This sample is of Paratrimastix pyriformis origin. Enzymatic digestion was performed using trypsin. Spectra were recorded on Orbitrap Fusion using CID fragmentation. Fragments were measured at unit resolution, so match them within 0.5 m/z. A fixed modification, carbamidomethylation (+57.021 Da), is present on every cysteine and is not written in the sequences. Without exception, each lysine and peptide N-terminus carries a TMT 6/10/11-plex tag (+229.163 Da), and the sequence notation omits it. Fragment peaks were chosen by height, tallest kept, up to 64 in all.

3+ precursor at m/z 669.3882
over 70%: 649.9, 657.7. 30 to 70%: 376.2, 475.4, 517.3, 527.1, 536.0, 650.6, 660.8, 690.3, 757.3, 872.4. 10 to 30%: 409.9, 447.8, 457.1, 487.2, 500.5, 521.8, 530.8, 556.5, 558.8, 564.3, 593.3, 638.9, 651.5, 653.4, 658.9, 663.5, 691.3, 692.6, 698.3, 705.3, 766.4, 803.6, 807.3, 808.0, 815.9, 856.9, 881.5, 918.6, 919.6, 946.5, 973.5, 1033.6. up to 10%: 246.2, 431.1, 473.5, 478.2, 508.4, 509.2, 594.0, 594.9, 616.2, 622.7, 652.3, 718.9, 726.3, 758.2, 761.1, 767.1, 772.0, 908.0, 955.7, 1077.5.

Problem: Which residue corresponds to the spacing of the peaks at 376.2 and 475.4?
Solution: The gap equals 99.2 and corresponds to valine (V), which has a residue mass of 99.1.

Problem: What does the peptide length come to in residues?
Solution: The peptide has 14 residues.

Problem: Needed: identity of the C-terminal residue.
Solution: Lysine, symbol K.

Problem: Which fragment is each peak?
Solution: y2 (475.4); y1 (376.2); b8 2+ (517.3); b12-H2O 2+ (757.3); b13 2+ (815.9); b12 2+ (766.4); y7 2+ (530.8); b5 (705.3); b7 (946.5); b8 (1033.6); y6 (973.5); parent-H2O 3+ (663.5); b8-H2O 2+ (508.4); y12 2+ (772.0); b10 2+ (622.7); y6-H2O 2+ (478.2)

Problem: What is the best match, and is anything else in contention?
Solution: SFLGALQSPNTWVK 99%

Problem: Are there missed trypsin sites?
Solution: None were missed.

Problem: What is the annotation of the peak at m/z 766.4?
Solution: m/z 766.4 represents b12 2+, namely the first 12 residues (SFLGALQSPNTW), charge 2+.

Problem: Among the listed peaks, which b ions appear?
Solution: b5, b7, b8, b10, b12 and b13.

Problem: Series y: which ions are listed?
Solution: y1, y2, y6, y7 and y12.